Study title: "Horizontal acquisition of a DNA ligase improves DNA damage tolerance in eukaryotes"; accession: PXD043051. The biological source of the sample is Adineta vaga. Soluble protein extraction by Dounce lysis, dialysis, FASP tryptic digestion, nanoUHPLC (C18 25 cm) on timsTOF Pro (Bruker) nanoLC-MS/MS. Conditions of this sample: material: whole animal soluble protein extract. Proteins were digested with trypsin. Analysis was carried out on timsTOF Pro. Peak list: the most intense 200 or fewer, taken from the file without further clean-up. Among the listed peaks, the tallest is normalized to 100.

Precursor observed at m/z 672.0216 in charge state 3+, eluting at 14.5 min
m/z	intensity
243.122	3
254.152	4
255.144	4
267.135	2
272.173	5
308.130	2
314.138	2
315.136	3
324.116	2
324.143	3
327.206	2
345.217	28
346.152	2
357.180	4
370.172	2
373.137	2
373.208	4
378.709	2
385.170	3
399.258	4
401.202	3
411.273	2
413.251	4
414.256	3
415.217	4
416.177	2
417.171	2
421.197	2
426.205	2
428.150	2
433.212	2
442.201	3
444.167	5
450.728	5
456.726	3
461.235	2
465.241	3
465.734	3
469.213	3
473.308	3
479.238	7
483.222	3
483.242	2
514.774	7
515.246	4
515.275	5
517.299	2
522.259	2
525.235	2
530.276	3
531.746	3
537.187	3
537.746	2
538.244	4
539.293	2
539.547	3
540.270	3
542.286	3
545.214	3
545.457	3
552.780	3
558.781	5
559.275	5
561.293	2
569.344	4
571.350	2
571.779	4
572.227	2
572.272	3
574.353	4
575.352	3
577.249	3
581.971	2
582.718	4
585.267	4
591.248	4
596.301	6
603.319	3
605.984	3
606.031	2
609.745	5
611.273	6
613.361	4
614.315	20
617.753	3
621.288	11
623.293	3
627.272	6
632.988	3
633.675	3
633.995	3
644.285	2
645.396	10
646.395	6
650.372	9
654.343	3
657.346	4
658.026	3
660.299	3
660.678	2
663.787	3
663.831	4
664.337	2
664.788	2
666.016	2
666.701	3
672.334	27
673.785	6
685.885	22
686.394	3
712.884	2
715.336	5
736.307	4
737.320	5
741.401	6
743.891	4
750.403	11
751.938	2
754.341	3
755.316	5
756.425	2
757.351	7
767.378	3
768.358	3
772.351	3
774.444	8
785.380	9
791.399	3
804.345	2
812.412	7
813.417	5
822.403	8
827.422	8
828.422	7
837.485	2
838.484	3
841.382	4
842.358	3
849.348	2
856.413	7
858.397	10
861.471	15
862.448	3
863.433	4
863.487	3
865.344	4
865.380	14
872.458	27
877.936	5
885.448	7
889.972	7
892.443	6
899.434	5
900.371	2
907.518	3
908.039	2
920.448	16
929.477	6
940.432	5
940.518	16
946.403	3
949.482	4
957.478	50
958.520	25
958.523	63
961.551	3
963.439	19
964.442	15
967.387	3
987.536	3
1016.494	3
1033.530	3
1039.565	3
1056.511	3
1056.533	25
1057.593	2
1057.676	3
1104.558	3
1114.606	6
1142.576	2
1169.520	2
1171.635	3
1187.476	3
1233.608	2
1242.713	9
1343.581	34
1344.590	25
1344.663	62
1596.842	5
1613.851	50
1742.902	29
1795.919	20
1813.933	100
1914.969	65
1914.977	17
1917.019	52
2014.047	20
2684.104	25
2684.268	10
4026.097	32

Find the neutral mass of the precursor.
2013.043 Da; that is (m/z − 1.00728) times 3.

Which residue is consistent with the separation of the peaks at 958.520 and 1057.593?
The spacing of 99.073 matches valine (V), whose residue mass is 99.068.

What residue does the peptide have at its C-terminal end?
It is lysine (K).

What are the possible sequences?
VTAENEAGKGVPSEATKPTK (confidence 0.99)

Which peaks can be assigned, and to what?
1813.933 y18, 1613.851 y16, 957.478 b10, 1742.902 y17, 345.217 y3, 958.520 y9, 1056.533 b11, 685.885 y14^2, 1795.919 y18-H2O, 614.315 internal PSEATK, 2014.047 prec, 1914.977 y19, 940.518 y9-H2O, 861.471 y8, 750.403 y15^2, 645.396 y6, 650.372 y13^2, 1242.713 y12, 774.444 y7, 479.238 b10^2, 1114.606 y11, 929.477 a10, 627.272 b6-NH3, 646.395 y6 13C, 741.401 y15-H2O^2, 1596.842 y16-NH3, 755.316 b8-NH3, 940.432 b10-NH3, 715.336 b7, 450.728 b9^2, 515.246 b5, 949.482 y19-NH3^2, 863.433 y17-NH3^2, 254.152 b3-H2O, 574.353 y5, 373.208 a4, 473.308 y4, 401.202 b4, 385.170 internal PSEA, 754.341 b8-H2O, 575.352 y5 13C, 772.351 b8, 1039.565 y10-H2O, 416.177 internal TAEN, 756.425 y7-H2O, 644.285 b6, 373.137 internal ENE, 666.016 prec-H2O^3, 1057.593 y10, 327.206 y3-H2O

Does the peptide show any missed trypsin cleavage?
Missed cleavages: 1; C-terminal to K9.